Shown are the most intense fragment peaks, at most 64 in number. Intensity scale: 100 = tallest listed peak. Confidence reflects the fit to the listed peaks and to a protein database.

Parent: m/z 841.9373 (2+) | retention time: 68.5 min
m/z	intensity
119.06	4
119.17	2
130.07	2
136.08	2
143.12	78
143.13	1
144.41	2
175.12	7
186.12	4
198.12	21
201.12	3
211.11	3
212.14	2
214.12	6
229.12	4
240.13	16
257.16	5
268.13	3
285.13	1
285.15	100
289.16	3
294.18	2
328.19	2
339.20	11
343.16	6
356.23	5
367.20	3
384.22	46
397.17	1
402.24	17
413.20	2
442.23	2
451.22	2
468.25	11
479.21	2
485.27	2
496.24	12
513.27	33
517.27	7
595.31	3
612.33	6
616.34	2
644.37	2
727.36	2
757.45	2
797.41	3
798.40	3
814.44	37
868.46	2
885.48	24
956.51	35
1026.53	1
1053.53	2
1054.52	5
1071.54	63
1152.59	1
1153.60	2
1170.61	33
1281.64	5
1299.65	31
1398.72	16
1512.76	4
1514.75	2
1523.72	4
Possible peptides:
- (cam)-LNVEVDAAPTVDLNR	medium, 70%
- other	very low, 30%
Precursor neutral mass: 1681.860 Da
Peak labels:
mz,ion
175.12,y1
289.16,y2
402.24,y3
517.27,y4
616.34,y5
814.44,y7
885.48,y8
956.51,y9
1071.54,y10
1170.61,y11
1299.65,y12
1398.72,y13
1512.76,y14
285.15,b2
384.22,b3
513.27,b4
612.33,b5
727.36,b6
798.40,b7
1281.64,b12
797.41,y7-NH3
868.46,y8-NH3
1053.53,y10-H2O
1054.52,y10-NH3
1152.59,y11-H2O
268.13,b2-NH3
367.20,b3-NH3
496.24,b4-NH3
595.31,b5-NH3
143.12,a1
257.16,a2
356.23,a3
485.27,a4
186.12,internal NV-CO
201.12,internal TV
211.11,internal VE-H2O
214.12,internal NV
229.12,internal VE
240.13,internal AAP
328.19,internal VEV
343.16,internal NVE
413.20,internal PTVD
442.23,internal NVEV
1153.60,y11-H2O M+1

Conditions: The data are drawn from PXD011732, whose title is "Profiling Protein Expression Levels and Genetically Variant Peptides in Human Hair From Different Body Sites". Organism of origin: Homo sapiens. The peptides come from proteins digested with trypsin. Which instrument and fragmentation? Q Exactive and HCD.